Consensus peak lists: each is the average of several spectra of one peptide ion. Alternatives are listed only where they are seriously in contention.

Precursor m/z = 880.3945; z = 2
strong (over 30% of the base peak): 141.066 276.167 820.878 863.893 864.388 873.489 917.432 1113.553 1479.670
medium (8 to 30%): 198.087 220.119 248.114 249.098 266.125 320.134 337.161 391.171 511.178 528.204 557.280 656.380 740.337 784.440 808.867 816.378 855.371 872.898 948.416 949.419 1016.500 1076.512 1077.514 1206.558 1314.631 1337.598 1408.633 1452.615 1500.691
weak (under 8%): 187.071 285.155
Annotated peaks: y2 = 276.167, y7 = 948.416, y8 = 1076.512, b2 = 266.125, b3 = 337.161, b2-18 = 248.114, b2-17 = 249.098, b3-17 = 320.134, b4-17 = 391.171, y7 13C = 949.419
Match: QHAAM(ox)EKEQWNDTR - 0.90
Modifications: oxidation on M5
Theoretical neutral mass: 1758.7744 Da
Bonds covered: 5 of 13
Source protein: UPF0482 protein YnfB (ynfB, P76170)
Residues: 45-58
Residues the ladder does not order: Q1-H2, A4-E6, E8-D12, T13-R14

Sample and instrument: Sample from Escherichia coli. Fragmentation mode: HCD.